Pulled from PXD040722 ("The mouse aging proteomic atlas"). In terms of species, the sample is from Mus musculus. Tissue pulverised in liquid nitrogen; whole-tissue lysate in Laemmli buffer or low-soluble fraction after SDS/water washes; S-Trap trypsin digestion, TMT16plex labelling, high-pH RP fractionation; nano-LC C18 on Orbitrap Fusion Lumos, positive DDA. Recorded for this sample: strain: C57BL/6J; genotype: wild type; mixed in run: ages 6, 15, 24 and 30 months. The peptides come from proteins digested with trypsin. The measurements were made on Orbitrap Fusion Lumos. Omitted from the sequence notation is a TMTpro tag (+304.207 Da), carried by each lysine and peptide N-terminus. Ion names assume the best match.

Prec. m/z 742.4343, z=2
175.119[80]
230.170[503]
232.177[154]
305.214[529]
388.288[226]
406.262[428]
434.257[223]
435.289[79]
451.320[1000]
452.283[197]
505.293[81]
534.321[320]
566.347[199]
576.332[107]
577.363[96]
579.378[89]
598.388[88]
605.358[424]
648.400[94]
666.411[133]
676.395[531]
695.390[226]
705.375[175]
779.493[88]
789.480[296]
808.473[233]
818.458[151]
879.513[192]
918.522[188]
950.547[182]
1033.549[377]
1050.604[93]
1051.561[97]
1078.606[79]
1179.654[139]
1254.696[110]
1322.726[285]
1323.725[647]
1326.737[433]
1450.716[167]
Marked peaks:
mz,ion
451.320,y1 +K
566.347,y2 +D
695.390,y3 +E
808.473,y4 +L
879.513,y5 +A
950.547,y6 +A
1078.606,y7 +Q
406.262,b1 +T
534.321,b2 +Q
605.358,b3 +A
676.395,b4 +A
789.480,b5 +L
918.522,b6 +E
1033.549,b7 +D
577.363,a3
648.400,a4
305.214,tag ion
Candidates: {"TQAALEDK": 0.99}
Mods: only the fixed ones
Molecular formula: C52[13C]14H112N12[15N]4O21
Calculated monoisotopic mass: 1482.8539 Da
Mass error: +0.1 ppm
Bonds covered: 7 of 7
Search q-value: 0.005
Source protein: Actin filament-associated protein 1 (Afap1, Q80YS6)
Residues: 608-615
Species: Mus musculus
Stretches of unproven order: none